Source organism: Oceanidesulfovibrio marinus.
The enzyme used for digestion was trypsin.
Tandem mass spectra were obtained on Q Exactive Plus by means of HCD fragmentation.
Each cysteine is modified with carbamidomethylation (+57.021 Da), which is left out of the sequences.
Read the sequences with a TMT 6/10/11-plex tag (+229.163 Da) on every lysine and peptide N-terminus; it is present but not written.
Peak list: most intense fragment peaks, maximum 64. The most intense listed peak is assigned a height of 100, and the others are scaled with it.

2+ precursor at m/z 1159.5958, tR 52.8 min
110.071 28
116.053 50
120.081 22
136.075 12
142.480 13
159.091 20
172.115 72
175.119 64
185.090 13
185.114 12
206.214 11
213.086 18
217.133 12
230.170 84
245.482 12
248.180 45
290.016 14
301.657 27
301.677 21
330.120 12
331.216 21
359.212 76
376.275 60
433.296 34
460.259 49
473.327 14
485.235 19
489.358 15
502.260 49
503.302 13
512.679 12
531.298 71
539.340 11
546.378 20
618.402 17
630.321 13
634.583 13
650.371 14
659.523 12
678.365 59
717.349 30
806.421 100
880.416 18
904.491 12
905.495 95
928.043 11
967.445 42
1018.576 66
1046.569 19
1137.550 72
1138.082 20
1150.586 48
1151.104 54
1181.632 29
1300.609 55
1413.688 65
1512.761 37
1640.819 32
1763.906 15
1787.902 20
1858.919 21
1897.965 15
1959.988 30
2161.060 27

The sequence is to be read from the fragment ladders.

The precursor appears at m/z 1159.5958 with charge 2+; its neutral mass is 2317.177 Da.

y series, read from the C-terminus, starting from water plus a proton (19.018):
y1 175.119: +156.101 = R
y? 502.260: +327.141 = a gap that this step does not resolve
y? 630.321: +128.061 = a gap that fits Q, or A + G (order open)
y? 717.349: +87.028 = S
y? 880.416: +163.067 = Y
y? 967.445: +87.029 = S
y? 1137.550: +170.105 = a gap that fits A + V, or G + L/I (order open)
y? 1300.609: +163.059 = Y
y? 1413.688: +113.079 = L/I
y? 1512.761: +99.073 = V
y? 1640.819: +128.058 = Q
y? 1787.902: +147.083 = F
y? 1959.988: +172.086 = a gap that fits A + T (order open)
Remaining mass between the last y ion and MH+: 358.20 = E with the terminal +229.16

The b series is read from the N-terminus and starts from a proton (1.007):
b1 359.212: +358.205 = E with the terminal +229.16
b2 460.259: +101.047 = T
b3 531.298: +71.039 = A
b4 678.365: +147.067 = F
b5 806.421: +128.056 = Q
b6 905.495: +99.074 = V
b7 1018.576: +113.081 = L/I
b8 1181.632: +163.056 = Y

From these steps alone: ETAFQVLY<gap 170.105>SYS<gap 128.061><gap 327.141>R. Leu and Ile weigh the same, so both are written L.

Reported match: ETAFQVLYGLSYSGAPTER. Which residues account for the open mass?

GL accounts for the 170.105 gap (calc. 170.106).
GA accounts for the 128.061 gap (calc. 128.059).
PTE accounts for the 327.141 gap (calc. 327.143).
Peptide mass: 2317.179 Da (calculated).

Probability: 0.99
Marked peaks: 175.119 y1, 502.260 y4, 630.321 y6, 717.349 y7, 880.416 y8, 967.445 y9, 1137.550 y11, 1300.609 y12, 1413.688 y13, 1512.761 y14, 1640.819 y15, 1787.902 y16, 1858.919 y17, 1959.988 y18, 359.212 b1, 460.259 b2, 531.298 b3, 678.365 b4, 806.421 b5, 905.495 b6, 1018.576 b7, 1181.632 b8, 485.235 y4-NH3, 331.216 a1, 503.302 a3, 650.371 a4, 1150.586 prec-H2O²⁺, 120.081 immonium F, 136.075 immonium Y, 230.170 tag ion